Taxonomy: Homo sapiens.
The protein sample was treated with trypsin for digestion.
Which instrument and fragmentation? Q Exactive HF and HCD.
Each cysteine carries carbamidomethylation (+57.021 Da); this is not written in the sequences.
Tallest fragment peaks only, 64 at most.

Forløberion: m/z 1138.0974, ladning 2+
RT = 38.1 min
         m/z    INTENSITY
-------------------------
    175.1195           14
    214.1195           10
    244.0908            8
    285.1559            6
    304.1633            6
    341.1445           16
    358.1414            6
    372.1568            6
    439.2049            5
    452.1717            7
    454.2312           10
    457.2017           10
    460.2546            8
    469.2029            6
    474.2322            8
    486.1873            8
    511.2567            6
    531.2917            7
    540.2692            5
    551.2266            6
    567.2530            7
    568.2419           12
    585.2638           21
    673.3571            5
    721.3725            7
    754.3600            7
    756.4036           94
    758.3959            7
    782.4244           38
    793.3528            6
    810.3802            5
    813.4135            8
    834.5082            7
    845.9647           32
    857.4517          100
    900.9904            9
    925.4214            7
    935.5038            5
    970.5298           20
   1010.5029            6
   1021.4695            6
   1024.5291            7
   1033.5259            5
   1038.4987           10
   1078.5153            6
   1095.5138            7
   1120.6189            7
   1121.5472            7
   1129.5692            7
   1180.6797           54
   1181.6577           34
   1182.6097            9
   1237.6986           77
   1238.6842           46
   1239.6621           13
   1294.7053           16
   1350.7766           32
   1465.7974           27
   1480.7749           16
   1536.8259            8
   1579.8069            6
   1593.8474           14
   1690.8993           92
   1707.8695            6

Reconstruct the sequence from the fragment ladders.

With m/z 1138.0974 and charge 2+, the precursor has a neutral mass of 2274.180 Da.

y fragments, read from the C-terminus, starting with one water and one proton (19.018):
y1 175.1195: +156.1017 = R
y2 304.1633: +129.0438 = E
y? 460.2546: +156.0913 = a gap that could be R, or G + V
y? 531.2917: +71.0371 = A
y? 756.4036: +225.1119 = a gap that could be P + Q
y? 857.4517: +101.0481 = T
y? 970.5298: +113.0781 = L/I
y? 1180.6797: +210.1499 = a gap that could be L/I + P
y? 1237.6986: +57.0189 = G
y? 1350.7766: +113.0780 = L/I
y? 1465.7974: +115.0208 = D
y? 1536.8259: +71.0285 = A
y? 1593.8474: +57.0215 = G
y? 1690.8993: +97.0519 = P
Beyond the last y ion, up to the whole peptide (MH+): 584.29 = a gap, not read here

Take a proton (1.007) as the start and read the b series from the N-terminus:
b2 214.1195: +213.1122 = a gap that could be G + R, or N + V
b3 285.1559: +71.0364 = A
b5 457.2017: +172.0458 = a gap that could be D + G
b6 585.2638: +128.0621 = Q
b? 810.3802: +225.1164 = a gap that could be P + Q
b? 1038.4987: +228.1185 = a gap that could be D + L/I, or E + V
b? 1095.5138: +57.0151 = G

Putting the steps together: {213.1122}A{172.0458}QPGADLG{210.1499}LT{225.1119}A{156.0913}ER. This is not a full sequence. L is written for L/I.

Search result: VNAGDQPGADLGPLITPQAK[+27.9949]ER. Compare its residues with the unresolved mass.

VN accounts for the 213.1122 gap (calc. 213.111).
GD accounts for the 172.0458 gap (calc. 172.048).
PL accounts for the 210.1499 gap (calc. 210.137).
PQ accounts for the 225.1119 gap (calc. 225.111).
K[+27.9949] accounts for the 156.0913 gap (calc. 156.090).
The whole peptide comes to 2274.160 Da, against 2274.180 measured.

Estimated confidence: 90%
What each peak is: 175.1195 y1; 214.1195 b2; 285.1559 b3; 304.1633 y2; 341.1445 internal DQP; 454.2312 internal PGADL; 457.2017 b5; 460.2546 y3; 511.2567 internal PGADLG; 531.2917 y4; 567.2530 b6-H2O; 568.2419 b6-NH3; 585.2638 b6; 756.4036 y6; 793.3528 b9-NH3; 810.3802 b9; 845.9647 y16^2; 857.4517 y7; 900.9904 y17-H2O^2; 970.5298 y8; 1021.4695 b11-NH3; 1038.4987 b11; 1095.5138 b12; 1129.5692 precursor-NH3^2; 1180.6797 y10; 1237.6986 y11; 1350.7766 y12; 1465.7974 y13; 1536.8259 y14; 1593.8474 y15; 1690.8993 y16